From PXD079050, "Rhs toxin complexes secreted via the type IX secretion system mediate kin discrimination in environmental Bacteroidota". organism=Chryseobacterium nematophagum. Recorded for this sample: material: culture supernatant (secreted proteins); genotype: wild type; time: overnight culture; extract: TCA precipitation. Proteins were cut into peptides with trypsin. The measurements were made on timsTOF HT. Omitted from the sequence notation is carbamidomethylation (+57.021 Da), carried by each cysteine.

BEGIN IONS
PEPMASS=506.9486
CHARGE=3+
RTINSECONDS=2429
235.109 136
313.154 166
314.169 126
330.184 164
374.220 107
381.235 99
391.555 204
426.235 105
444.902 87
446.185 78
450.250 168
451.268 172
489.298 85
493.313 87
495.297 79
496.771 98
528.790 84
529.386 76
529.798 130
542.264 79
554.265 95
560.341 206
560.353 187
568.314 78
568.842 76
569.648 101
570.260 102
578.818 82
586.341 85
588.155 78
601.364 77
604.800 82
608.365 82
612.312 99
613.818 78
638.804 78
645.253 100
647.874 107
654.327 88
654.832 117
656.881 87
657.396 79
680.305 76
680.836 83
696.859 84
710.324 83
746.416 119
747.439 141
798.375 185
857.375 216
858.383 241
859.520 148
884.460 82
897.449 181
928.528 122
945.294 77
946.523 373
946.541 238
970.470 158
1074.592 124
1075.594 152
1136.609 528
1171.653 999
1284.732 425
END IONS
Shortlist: {"AYIPQSLWADVKK": 0.99}
Mods: none
Theoretical neutral mass: 1517.8242 Da
Precursor error: -0.2 ppm
Species: Chryseobacterium nematophagum
Order not shown by the fragments: A1-Y2, D10-K13
Assignments:
  235.109 b2
  330.184 b3-H2O
  426.235 int(IPQS)
  489.298 y4
  528.790 y9-H2O++
  560.341 y5
  612.312 int(PQSLW)
  746.416 y6
  859.520 y7
  928.528 y8-H2O
  946.541 y8
  1074.592 y9
  1075.594 y9 isotope
  1171.653 y10
  1284.732 y11
Probably co-isolated: DVVTHIEYDAFGR, charge 3, m/z 507.91; its peaks: b3 314.169, y4 450.250, y7 857.375, y8 970.470